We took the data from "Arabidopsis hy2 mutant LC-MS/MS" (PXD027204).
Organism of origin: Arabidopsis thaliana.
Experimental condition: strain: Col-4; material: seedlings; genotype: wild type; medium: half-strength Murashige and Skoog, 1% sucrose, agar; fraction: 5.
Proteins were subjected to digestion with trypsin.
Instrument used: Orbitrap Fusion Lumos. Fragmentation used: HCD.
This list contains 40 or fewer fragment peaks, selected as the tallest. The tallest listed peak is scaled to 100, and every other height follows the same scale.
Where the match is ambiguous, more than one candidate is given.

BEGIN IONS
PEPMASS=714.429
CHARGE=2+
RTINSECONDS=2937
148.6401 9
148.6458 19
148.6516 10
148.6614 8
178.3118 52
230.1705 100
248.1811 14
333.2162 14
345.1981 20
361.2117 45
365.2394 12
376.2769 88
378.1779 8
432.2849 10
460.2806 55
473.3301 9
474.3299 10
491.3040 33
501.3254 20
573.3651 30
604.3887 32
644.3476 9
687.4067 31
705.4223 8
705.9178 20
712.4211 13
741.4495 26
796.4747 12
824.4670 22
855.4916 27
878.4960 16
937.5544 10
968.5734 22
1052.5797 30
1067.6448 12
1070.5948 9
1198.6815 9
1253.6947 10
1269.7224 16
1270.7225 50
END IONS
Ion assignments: 376.2769 is y1; 491.3040 is y2; 604.3887 is y3; 741.4495 is y4; 855.4916 is y5; 968.5734 is y6; 1067.6448 is y7; 361.2117 is b1; 460.2806 is b2; 573.3651 is b3; 687.4067 is b4; 824.4670 is b5; 937.5544 is b6; 1052.5797 is b7; 333.2162 is a1; 432.2849 is a2; 796.4747 is a5; 705.4223 is parent-H2O++; 705.9178 is parent-NH3++; 230.1705 is whole tag
Putative peptide: [TMT6plex]-MVINHLDK[TMT6plex]
Certainty: confident, 99%
Alternative assignments: none
Modified residues: a TMT 6/10/11-plex tag on the N-terminus and a TMT 6/10/11-plex tag on K8; Formula: C58[13C]8H112N14[15N]2O16S; Calculated monoisotopic mass: 1426.8372 Da; Bond coverage: 7 of 7; Protein: T-complex protein 1 subunit theta (CCT8, Q94K05)